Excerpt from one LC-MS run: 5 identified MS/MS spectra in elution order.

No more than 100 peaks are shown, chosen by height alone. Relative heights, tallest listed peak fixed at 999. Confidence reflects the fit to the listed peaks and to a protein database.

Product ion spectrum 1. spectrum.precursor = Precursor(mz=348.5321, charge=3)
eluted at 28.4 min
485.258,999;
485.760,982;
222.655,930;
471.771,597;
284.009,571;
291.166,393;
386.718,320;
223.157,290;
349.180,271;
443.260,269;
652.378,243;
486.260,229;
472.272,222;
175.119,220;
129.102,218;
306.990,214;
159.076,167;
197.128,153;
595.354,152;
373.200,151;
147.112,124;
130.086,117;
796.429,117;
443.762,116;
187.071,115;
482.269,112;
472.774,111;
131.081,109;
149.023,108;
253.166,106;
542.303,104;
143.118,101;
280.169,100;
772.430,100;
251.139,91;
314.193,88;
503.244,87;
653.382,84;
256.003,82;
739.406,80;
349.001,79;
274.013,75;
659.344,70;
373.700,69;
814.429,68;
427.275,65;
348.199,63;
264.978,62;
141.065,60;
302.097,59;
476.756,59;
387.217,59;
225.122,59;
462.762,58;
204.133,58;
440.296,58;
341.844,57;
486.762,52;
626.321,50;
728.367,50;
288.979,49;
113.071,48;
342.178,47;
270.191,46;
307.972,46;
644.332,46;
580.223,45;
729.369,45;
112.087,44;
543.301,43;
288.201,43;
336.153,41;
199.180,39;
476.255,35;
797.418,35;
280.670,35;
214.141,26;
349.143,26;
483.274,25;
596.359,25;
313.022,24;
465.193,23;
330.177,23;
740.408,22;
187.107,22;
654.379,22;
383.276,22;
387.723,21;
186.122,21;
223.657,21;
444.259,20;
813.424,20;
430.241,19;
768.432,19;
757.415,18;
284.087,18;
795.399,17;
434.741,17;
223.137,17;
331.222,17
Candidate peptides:
1) TGLLRPDSGK - near certain
Error: -2.5 ppm
Bond coverage: 8 of 9
Matched peaks: 147.11 is y1 +K, 204.13 is y2 +G, 291.17 is y3 +S, 503.24 is y5 +PD, 659.34 is y6 +R, 330.18 is y6^2+, 772.43 is y7 +L, 386.72 is y7^2+, 443.26 is y8^2+ +L, 471.77 is y9^2+ +G, 159.08 is b2 +TG, 129.10 is y1-18, 130.09 is y1-17, 186.12 is y2-18, 187.11 is y2-17, 462.76 is y9-18^2+, 141.07 is b2-18, 131.08 is a2, 383.28 is internal LLR, 440.30 is internal GLLR, 482.27 is internal LRPD, 112.09 is imm R-17, 387.22 is y7^2+ iso1, 387.72 is y7^2+ iso2, 443.76 is y8^2+ iso1, 472.27 is y9^2+ iso1, 472.77 is y9^2+ iso2, 483.27 is internal LRPD iso1

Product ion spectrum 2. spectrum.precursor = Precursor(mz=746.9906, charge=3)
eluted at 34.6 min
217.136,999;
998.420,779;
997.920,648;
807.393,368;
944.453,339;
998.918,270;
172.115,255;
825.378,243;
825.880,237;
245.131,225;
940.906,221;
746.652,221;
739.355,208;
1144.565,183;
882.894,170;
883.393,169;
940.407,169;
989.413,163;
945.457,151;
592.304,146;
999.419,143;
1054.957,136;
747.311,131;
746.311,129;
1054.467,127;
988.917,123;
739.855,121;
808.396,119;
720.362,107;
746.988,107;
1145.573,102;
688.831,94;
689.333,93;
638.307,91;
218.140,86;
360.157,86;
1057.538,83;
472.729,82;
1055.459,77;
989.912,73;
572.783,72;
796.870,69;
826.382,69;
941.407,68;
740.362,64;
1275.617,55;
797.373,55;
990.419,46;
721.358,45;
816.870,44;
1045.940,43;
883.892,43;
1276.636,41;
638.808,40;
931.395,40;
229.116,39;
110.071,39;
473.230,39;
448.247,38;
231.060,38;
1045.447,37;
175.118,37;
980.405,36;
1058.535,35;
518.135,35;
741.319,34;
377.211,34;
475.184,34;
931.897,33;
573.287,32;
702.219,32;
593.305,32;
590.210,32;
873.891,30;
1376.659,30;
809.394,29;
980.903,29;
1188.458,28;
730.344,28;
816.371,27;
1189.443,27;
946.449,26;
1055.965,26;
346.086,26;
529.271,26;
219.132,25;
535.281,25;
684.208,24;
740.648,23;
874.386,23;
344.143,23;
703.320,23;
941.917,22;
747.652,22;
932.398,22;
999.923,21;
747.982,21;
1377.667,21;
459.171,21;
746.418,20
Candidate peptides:
1) MLDDDGDTTMSLHSQGSATTR - near certain
Error: -1.3 ppm
Bond coverage: 19 of 20
Matched peaks: 175.12 is y1 +R, 377.21 is y3 +TT, 448.25 is y4 +A, 535.28 is y5 +S, 592.30 is y6 +G, 720.36 is y7 +Q, 807.39 is y8 +S, 944.45 is y9 +H, 472.73 is y9^2+, 1057.54 is y10 +L, 529.27 is y10^2+, 1144.57 is y11 +S, 572.78 is y11^2+, 1275.62 is y12 +M, 638.31 is y12^2+, 1376.66 is y13 +T, 688.83 is y13^2+, 739.36 is y14^2+ +T, 796.87 is y15^2+ +D, 825.38 is y16^2+ +G, 882.89 is y17^2+ +D, 940.41 is y18^2+ +D, 997.92 is y19^2+ +D, 1054.47 is y20^2+ +L, 245.13 is b2 +ML, 360.16 is b3 +D, 475.18 is b4 +D, 590.21 is b5 +D, 730.34 is y14-18^2+, 816.37 is y16-18^2+, 816.87 is y16-17^2+, 873.89 is y17-18^2+, 931.40 is y18-18^2+, 988.92 is y19-18^2+, 989.41 is y19-17^2+, 1045.45 is y20-18^2+, 217.14 is a2, 741.32 is precursor-17^3+, 746.99 is precursor^3+, 229.12 is internal LD, 231.06 is internal DD, 344.14 is internal LDD, 346.09 is internal DDD, 459.17 is internal LDDD, 110.07 is imm H, 218.14 is a2 iso1, 473.23 is y9^2+ iso1, 573.29 is y11^2+ iso1, 593.31 is y6 iso1, 638.81 is y12^2+ iso1, 689.33 is y13^2+ iso1, 739.86 is y14^2+ iso1, 740.36 is y14^2+ iso2, 797.37 is y15^2+ iso1, 808.40 is y8 iso1, 809.39 is y8 iso2, 825.88 is y16^2+ iso1, 826.38 is y16^2+ iso2, 874.39 is y17-18^2+ iso1, 883.39 is y17^2+ iso1, 883.89 is y17^2+ iso2, 931.90 is y18-18^2+ iso1, 932.40 is y18-18^2+ iso2, 940.91 is y18^2+ iso1, 941.41 is y18^2+ iso2, 945.46 is y9 iso1, 989.91 is y19-17^2+ iso1, 990.42 is y19-17^2+ iso2, 998.42 is y19^2+ iso1, 998.92 is y19^2+ iso2, 999.42 is y19^2+ iso3, 1045.94 is y20-18^2+ iso1, 1058.54 is y10 iso1, 1145.57 is y11 iso1, 1377.67 is y13 iso1

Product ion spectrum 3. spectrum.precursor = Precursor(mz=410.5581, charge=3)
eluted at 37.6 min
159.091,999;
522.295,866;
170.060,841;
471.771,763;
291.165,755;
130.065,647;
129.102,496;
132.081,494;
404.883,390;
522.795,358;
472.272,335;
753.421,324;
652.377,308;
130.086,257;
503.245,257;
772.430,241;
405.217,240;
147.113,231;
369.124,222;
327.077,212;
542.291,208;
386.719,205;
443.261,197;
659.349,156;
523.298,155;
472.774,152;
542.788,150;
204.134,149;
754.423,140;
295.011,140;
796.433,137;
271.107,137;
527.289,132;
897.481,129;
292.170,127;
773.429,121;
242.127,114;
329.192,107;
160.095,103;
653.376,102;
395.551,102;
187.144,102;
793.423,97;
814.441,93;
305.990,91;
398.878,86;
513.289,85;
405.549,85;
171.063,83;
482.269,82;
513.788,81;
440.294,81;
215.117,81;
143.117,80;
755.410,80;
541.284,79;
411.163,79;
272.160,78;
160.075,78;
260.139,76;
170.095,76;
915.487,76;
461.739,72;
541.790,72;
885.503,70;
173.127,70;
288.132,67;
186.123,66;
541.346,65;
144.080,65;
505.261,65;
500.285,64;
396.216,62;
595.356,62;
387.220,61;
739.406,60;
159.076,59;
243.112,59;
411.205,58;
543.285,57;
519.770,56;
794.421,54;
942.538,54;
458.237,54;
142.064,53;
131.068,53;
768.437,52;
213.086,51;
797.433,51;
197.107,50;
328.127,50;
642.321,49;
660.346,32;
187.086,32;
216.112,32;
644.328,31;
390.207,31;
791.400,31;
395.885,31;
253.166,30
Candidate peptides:
1) WTGLLRPDSGK - near certain
Error: -3.2 ppm
Bond coverage: 9 of 10
Matched peaks: 147.11 is y1 +K, 204.13 is y2 +G, 291.17 is y3 +S, 503.25 is y5 +PD, 659.35 is y6 +R, 772.43 is y7 +L, 386.72 is y7^2+, 443.26 is y8^2+ +L, 942.54 is y9 +G, 471.77 is y9^2+, 522.30 is y10^2+ +T, 288.13 is b2 +WT, 458.24 is b4 +GL, 129.10 is y1-18, 130.09 is y1-17, 186.12 is y2-18, 642.32 is y6-17, 755.41 is y7-17, 513.29 is y10-18^2+, 461.74 is b8-17^2+, 505.26 is b9-17^2+, 260.14 is a2, 404.88 is precursor-17^3+, 159.08 is internal TG, 213.09 is internal PD, 272.16 is internal TGL, 440.29 is internal GLLR, 482.27 is internal LRPD, 159.09 is imm W, 160.10 is imm W iso1, 292.17 is y3 iso1, 387.22 is y7^2+ iso1, 405.22 is precursor-17^3+ iso1, 405.55 is precursor-17^3+ iso2, 472.27 is y9^2+ iso1, 472.77 is y9^2+ iso2, 513.79 is y10-18^2+ iso1, 522.80 is y10^2+ iso1, 523.30 is y10^2+ iso2, 660.35 is y6 iso1, 773.43 is y7 iso1

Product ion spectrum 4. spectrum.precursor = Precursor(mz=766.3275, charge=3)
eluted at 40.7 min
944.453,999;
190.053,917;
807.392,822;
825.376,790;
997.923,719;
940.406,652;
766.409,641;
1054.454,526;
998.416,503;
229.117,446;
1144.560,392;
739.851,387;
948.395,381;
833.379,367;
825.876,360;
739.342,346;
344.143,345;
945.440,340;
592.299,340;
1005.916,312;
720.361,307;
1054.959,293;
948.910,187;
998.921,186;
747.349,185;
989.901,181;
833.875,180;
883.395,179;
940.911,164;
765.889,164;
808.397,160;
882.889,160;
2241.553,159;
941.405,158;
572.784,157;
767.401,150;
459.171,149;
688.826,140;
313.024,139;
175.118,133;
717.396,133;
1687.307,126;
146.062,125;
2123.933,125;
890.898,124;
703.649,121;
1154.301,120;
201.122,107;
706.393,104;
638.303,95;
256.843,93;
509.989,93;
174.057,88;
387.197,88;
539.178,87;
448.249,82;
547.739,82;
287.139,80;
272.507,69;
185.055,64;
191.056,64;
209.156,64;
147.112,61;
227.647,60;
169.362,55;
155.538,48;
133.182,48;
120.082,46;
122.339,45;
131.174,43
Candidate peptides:
1) (+42.01)-M(+15.99)LDDDGDTTMSLHSQGSATTR - near certain
Error: +1.0 ppm
Bond coverage: 15 of 20
Matched peaks: 175.12 is y1 +R, 448.25 is y4 +ATT, 592.30 is y6 +GS, 720.36 is y7 +Q, 807.39 is y8 +S, 944.45 is y9 +H, 1144.56 is y11 +SL, 572.78 is y11^2+, 638.30 is y12^2+ +M, 688.83 is y13^2+ +T, 739.34 is y14^2+ +T, 825.38 is y16^2+ +GD, 882.89 is y17^2+ +D, 940.41 is y18^2+ +D, 997.92 is y19^2+ +D, 1054.45 is y20^2+ +L, 190.05 is b1 +(+42.01)-M(+15.99), 201.12 is internal SL, 229.12 is internal LD, 344.14 is internal LDD, 459.17 is internal LDDD, 191.06 is b1 iso1, 739.85 is y14^2+ iso1, 808.40 is y8 iso1, 825.88 is y16^2+ iso1, 883.40 is y17^2+ iso1, 940.91 is y18^2+ iso1, 941.41 is y18^2+ iso2, 998.42 is y19^2+ iso1, 998.92 is y19^2+ iso2, 1054.96 is y20^2+ iso1

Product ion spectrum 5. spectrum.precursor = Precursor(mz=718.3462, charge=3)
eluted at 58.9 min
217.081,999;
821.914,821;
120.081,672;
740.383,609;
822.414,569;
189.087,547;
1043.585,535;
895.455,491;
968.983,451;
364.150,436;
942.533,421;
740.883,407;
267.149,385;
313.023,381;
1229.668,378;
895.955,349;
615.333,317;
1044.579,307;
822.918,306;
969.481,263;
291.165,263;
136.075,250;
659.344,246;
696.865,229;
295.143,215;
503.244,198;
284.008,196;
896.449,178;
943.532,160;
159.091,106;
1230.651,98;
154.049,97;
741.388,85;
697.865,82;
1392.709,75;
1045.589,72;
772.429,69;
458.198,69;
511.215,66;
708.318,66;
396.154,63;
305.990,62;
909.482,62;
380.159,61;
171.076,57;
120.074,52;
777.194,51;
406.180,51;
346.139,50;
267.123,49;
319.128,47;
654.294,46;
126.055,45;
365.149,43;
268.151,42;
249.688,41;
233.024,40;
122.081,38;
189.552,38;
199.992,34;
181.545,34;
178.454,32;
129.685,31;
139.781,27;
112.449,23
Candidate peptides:
1) SEFFYSYWTGLLRPDSGK - near certain
Error: -4.5 ppm
Bond coverage: 12 of 17
Matched peaks: 291.17 is y3 +SGK, 503.24 is y5 +PD, 659.34 is y6 +R, 772.43 is y7 +L, 942.53 is y9 +GL, 1043.59 is y10 +T, 1229.67 is y11 +W, 615.33 is y11^2+, 1392.71 is y12 +Y, 696.87 is y12^2+, 740.38 is y13^2+ +S, 821.91 is y14^2+ +Y, 895.46 is y15^2+ +F, 968.98 is y16^2+ +F, 217.08 is b2 +SE, 364.15 is b3 +F, 511.22 is b4 +F, 346.14 is b3-18, 189.09 is a2, 267.15 is internal FF-28, 295.14 is internal FF, 120.08 is imm F, 136.08 is imm Y, 159.09 is imm W, 268.15 is internal FF-28 iso1, 365.15 is b3 iso1, 740.88 is y13^2+ iso1, 741.39 is y13^2+ iso2, 822.41 is y14^2+ iso1, 822.92 is y14^2+ iso2, 895.96 is y15^2+ iso1, 896.45 is y15^2+ iso2, 943.53 is y9 iso1, 969.48 is y16^2+ iso1

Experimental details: Taxonomy: Homo sapiens. The technique used to fragment the peptides was HCD.